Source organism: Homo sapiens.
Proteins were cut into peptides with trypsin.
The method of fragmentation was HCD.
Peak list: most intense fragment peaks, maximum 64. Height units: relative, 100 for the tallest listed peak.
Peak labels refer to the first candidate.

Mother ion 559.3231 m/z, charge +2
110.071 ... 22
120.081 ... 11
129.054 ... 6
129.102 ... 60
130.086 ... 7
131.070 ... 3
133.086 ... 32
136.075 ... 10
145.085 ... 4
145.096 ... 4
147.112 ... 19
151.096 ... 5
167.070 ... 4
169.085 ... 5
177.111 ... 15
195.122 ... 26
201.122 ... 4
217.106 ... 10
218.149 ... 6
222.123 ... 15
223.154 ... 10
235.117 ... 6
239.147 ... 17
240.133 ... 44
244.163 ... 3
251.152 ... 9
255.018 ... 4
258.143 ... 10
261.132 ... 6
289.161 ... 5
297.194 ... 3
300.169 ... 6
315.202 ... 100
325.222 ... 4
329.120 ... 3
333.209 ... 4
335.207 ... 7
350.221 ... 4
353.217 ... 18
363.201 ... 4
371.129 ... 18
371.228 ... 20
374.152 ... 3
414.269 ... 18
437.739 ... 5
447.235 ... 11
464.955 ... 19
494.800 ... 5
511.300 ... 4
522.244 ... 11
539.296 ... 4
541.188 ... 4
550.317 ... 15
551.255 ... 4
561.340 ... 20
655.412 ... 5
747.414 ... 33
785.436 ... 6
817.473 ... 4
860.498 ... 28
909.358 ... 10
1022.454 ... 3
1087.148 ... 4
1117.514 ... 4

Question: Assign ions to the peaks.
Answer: 147.112 -> y1 | 218.149 -> y2 | 315.202 -> y3 | 414.269 -> y4 | 561.340 -> y5 | 747.414 -> y6 | 860.498 -> y7 | 494.800 -> y8^2+ | 258.143 -> b2 | 371.228 -> b3 | 129.102 -> y1-18 | 130.086 -> y1-17 | 201.122 -> y2-17 | 240.133 -> b2-18 | 353.217 -> b3-18 | 539.296 -> b4-18 | 785.436 -> b6-18 | 550.317 -> parent-18^2+ | 300.169 -> internal LW | 447.235 -> internal LWF | 120.081 -> imm. F

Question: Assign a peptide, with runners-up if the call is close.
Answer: EKLWFVPAK 99%

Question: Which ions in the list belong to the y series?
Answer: y1, y2, y3, y4, y5, y6, y7 and y8.

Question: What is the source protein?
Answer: Interleukin-1 receptor type 1 (IL1R1, P14778), residues 79 to 87.